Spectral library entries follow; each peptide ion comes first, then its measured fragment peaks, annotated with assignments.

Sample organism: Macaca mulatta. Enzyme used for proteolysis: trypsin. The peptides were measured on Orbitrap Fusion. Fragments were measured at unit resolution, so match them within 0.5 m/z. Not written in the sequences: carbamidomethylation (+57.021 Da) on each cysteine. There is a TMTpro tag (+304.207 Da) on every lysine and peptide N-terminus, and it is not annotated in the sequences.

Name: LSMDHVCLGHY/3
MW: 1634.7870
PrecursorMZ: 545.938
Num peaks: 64
430.74 16
443.21 27 y7(2+)
443.70 10
444.20 9
444.70 78 b5(2+)
445.27 27
451.28 59
452.37 13
463.15 8
470.23 8
470.81 16
472.23 8
476.23 91
476.66 62
479.78 17
483.25 36
483.71 18
485.52 68
485.84 52
486.19 12
489.21 8 y4
491.60 71
491.95 27
492.27 8
494.22 39 b6(2+)
494.70 14
522.35 22
528.72 40
529.19 22
529.68 12
530.48 15
533.91 9
534.27 11
540.01 100 precursor-H2O(3+)
557.24 39
557.77 20
574.22 14 b7(2+)
574.74 10
579.34 65
580.32 16
592.76 63
593.25 44
593.75 23
630.80 12 b8(2+)
631.28 10
632.19 12
649.28 68 y5
650.24 27 y5+i
659.31 71 b9(2+)
659.81 40
713.76 18
714.30 14
727.81 49 b10(2+)
728.34 28
728.97 8
736.83 9
737.31 10
738.79 8
741.33 12
748.33 40 y6
749.32 17 y6+i
751.34 64 b4
752.34 15 b4+i
943.35 10
P(correct): 99%

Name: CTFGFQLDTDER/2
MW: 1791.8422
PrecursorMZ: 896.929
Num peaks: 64
304.19 10 y2
520.25 13 y4
538.33 4 a2
611.33 4
638.29 8
639.40 4
685.47 3 a3
734.41 5
770.49 3 b4
800.49 4
808.31 4
836.76 5
843.05 3
843.46 3
848.54 5
850.34 5
851.38 4
853.36 4
861.38 39
861.73 54
862.19 100
863.18 11
867.91 5
870.10 5
873.28 7
874.93 6
878.34 3
879.27 6
879.90 6
880.63 5
887.96 10 precursor-H2O(2+)
917.48 5 b5
934.38 5
946.01 4
959.79 7
979.45 3
996.78 3
1003.42 5
1011.38 5
1021.09 4
1045.66 5 b6
1080.50 3 y9
1081.42 3
1157.40 5
1158.44 4
1227.42 6 y10
1266.05 5
1266.57 3
1267.64 5
1273.62 25 b8
1274.65 5 b8+i
1328.55 5 y11
1359.75 3
1488.53 3
1489.61 28 b10
1490.79 11 b10+i
1563.61 3
1618.69 5 b11
1631.72 6
1632.67 5
1633.56 4
1635.65 6
1637.70 11
1638.65 12
P(correct): 99%

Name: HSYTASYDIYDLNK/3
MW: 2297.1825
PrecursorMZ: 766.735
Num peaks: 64
388.25 12
451.33 39 y1
452.34 6 y1+i
548.28 17 y2-NH3
548.72 6 b7-H2O(2+)
549.25 6
564.34 5
565.35 100 y2
565.78 8
566.39 27
604.82 8
615.29 48 b8(2+)
615.77 27
616.23 5
657.89 6
658.33 4
661.38 21 y3-NH3
671.81 65 b9(2+)
672.32 42
672.78 11
678.42 25 y3
679.43 8 y3+i
694.39 7
717.88 8 y9(2+)
739.90 5
753.32 28 b10(2+) or y10(2+)
753.83 21
754.27 8
755.03 9
755.40 10
755.81 7
775.41 4
776.40 10 y4-NH3 or b4-NH3
793.44 32 y4 or b4
794.46 14
794.88 6 y11-H2O(2+)
795.43 5
810.85 75
811.37 77 b11(2+)
811.84 21
812.38 7
853.40 8
853.91 8
865.52 4
866.49 4
866.96 6
867.43 85 b12(2+)
867.90 84
868.44 33
869.10 4
924.45 36 b13(2+)
924.95 44
925.46 32
925.94 9
926.46 5
933.44 11 b6-H2O
933.95 11
934.42 5
938.55 5 y5-H2O
939.54 11 y5-NH3
956.52 29 y5
957.52 14 y5+i
979.53 5
1342.64 4 b9
P(correct): 99%